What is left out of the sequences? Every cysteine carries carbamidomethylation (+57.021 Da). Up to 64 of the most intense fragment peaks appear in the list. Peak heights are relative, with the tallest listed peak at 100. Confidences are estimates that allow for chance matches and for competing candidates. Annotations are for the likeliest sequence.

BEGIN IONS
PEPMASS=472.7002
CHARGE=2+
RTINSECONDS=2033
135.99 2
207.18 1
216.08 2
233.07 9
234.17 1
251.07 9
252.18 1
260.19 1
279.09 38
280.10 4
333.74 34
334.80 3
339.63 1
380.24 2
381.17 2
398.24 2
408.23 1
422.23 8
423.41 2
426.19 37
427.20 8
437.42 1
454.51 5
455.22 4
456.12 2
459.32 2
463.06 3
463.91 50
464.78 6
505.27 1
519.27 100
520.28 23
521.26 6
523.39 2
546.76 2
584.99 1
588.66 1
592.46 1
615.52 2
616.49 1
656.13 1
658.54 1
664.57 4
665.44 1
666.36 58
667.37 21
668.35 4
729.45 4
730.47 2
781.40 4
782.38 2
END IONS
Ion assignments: {"y3 +SCR": 422.23, "y4 +P": 519.27, "y5 +F": 666.36, "y5^2+": 333.74, "y6 +D": 781.40, "b2 +YD": 279.09, "b3 +F": 426.19, "b4 +P": 523.39, "a2": 251.07, "a3": 398.24, "p-18^2+": 463.91, "y3 iso1": 423.41, "b3 iso1": 427.20, "y4 iso1": 520.28, "y5 iso1": 667.37, "y6 iso1": 782.38}
Peptide matches:
- YDFPSCR	confident
PTMs: only the fixed ones | Precursor mass error: +0.0 ppm | Bonds covered: 4 of 6 | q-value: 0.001 | Source protein: Methylcytosine dioxygenase TET2 (TET2, Q6N021) | Protein's organism: Homo sapiens | Residues the ladder does not order: S5-R7

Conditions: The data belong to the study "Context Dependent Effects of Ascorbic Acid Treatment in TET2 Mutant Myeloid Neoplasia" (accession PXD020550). The analysed material came from Homo sapiens. Digested with trypsin. Spectra were recorded on LTQ Orbitrap Elite using CID fragmentation. Expect fragment mass errors of up to 0.5 m/z.